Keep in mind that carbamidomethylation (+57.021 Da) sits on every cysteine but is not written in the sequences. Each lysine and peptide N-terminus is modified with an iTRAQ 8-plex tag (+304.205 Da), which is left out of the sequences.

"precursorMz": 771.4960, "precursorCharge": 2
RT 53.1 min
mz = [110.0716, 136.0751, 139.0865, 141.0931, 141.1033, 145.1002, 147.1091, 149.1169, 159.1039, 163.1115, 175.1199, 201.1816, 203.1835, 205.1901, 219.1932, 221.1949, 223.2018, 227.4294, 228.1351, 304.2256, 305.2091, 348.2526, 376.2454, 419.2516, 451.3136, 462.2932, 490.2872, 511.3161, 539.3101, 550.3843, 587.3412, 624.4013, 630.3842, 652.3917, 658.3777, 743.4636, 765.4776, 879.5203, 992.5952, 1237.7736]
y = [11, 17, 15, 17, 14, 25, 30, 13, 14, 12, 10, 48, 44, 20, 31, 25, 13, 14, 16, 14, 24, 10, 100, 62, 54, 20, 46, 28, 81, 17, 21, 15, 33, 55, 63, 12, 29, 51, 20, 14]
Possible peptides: {"AYILNLVK": "99%"}
PTMs: only the fixed ones; Formula: C59[13C]14H124N16[15N]2O17; Calculated mass: 1540.9802 Da; Precursor mass error: -1.8 ppm; Cleavages seen: 7 of 7; Measured neutral mass: 1540.977 Da
What each peak is:
ion	m/z
y1 +K	451.3136
y2 +V	550.3843
b1 +A	376.2454
b2 +Y	539.3101
b3 +I	652.3917
b4 +L	765.4776
b5 +N	879.5203
b6 +L	992.5952
a1	348.2526
a2	511.3161
a3	624.4013
imm(Y)	136.0751
intact tag	305.2091

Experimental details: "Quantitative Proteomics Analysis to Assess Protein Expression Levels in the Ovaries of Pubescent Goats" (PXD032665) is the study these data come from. Biological source: Capra hircus. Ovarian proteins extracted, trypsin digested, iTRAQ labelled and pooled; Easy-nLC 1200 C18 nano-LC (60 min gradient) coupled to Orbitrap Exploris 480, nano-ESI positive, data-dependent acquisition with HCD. Recorded for this sample: strain: Anhui white goat; material: ovary; itraq mix: prepubertal and pubertal ovaries. Protease: trypsin.